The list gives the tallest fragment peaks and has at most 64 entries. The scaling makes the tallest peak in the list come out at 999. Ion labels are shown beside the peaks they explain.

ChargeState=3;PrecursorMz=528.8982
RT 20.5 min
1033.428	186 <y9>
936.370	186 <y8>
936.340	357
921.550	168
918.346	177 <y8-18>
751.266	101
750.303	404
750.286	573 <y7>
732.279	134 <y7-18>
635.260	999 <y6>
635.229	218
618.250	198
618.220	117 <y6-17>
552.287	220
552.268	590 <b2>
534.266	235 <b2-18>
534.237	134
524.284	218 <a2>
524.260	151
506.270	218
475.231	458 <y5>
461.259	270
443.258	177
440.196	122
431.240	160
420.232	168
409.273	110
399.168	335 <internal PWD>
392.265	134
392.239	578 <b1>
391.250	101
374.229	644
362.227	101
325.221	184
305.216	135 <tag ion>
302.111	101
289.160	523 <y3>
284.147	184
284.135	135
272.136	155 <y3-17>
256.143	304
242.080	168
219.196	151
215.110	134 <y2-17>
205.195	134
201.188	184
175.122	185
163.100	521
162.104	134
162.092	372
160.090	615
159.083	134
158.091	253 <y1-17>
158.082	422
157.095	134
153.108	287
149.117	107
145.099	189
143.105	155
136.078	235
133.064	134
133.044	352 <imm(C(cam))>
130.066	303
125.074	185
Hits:
1) (+304.21)-SC(+57.02)PWDC(+57.02)GEGGR (99%)
Modified residues: an iTRAQ 8-plex tag on the N-terminus, carbamidomethylation on C2 and carbamidomethylation on C6
Theoretical neutral mass: 1583.6764 Da
Precursor error: -2.3 ppm
Share of listed intensity explained: 39%
Bond coverage: 7 of 10
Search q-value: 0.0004
Protein match: Tenascin XB (TNXB, A0ABI7YZP1)
Neutral mass: 1583.673 Da

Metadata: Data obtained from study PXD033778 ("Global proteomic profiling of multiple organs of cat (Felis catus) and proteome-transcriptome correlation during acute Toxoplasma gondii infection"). Origin (species): Felis catus. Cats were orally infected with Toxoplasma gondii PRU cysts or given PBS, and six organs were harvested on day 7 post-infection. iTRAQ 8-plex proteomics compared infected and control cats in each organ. Proteins were digested with trypsin. MS instrument: TripleTOF 5600.